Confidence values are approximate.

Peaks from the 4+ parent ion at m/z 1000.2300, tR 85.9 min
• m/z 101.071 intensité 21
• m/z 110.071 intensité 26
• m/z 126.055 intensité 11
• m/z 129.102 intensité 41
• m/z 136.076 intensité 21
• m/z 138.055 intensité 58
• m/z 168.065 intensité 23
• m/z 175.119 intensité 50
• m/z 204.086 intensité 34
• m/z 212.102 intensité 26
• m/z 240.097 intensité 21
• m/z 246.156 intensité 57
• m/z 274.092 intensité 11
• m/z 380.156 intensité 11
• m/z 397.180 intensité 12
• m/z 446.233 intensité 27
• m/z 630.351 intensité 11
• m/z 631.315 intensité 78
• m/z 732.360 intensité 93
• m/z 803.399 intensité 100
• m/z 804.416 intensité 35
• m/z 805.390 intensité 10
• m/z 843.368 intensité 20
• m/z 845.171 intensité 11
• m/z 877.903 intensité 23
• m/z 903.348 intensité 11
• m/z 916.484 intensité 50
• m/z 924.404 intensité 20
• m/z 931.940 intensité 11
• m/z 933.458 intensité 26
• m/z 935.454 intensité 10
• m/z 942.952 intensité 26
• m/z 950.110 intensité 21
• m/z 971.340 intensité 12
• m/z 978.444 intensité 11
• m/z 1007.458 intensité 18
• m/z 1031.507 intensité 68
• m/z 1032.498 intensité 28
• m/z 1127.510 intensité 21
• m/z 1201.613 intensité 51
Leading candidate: QEGPEHKPGPSEPSSVQLEEQEGPNQGLDLATGQAEAR picked at isotope +1
Assignment confidence: strong
Next best: none in contention
Elemental formula: C166H262N50O65
Protein's organism: Homo sapiens
Measured neutral mass: 3996.891 Da (M+1 peak)
Labelled peaks: a1 101.071, imm(H) 110.071, y1 175.119, PN internal 212.102, b2-H2O 240.097, y2 246.156, GPNQ internal 397.180, y4 446.233, y6 631.315, y7 732.360, y8 803.399, b17-NH3++ 877.903, y9 916.484, b18++ 942.952, y10 1031.507, b11-NH3 1127.510, y12 1201.613

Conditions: Sample: Homo sapiens. The sample: material: peripheral blood mononuclear cells; treatment: inflammatory stimulation plus dexamethasone; extract: cytoplasmic proteins. Protein cleavage by trypsin. These are HCD spectra.